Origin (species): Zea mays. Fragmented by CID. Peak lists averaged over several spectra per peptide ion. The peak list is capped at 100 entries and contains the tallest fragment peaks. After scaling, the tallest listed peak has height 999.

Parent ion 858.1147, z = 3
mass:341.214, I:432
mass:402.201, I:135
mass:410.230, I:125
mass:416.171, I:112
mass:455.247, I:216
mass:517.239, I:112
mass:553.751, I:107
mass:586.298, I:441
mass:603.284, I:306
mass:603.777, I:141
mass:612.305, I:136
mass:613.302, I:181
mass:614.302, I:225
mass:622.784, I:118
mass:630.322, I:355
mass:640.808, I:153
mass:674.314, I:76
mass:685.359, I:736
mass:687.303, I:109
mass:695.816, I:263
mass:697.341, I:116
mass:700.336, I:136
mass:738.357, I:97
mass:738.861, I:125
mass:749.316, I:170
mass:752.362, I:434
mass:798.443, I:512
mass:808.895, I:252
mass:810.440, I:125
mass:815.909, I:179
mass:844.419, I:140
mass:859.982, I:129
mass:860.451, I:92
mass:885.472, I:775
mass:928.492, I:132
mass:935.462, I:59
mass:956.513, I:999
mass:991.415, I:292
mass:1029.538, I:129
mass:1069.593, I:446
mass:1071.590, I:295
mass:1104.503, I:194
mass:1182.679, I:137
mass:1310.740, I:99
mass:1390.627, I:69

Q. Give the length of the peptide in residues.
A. 24 residues.

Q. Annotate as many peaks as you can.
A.
ion	m/z
y3+	341.214
y4+	455.247
y5+	586.298
y6+	685.359
y7+	798.443
y8+	885.472
y9+	956.513
y10+	1069.593
y11+	1182.679
y12+	1310.740
b5+	517.239
b6+	630.322
b9+	991.415
b10+	1104.503
b13+	1390.627
b6-H2O+	612.305
b6-NH3+	613.302

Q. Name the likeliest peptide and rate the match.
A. MASINLC(cam)SNITGQILASLVMNPPK
Certainty: 99%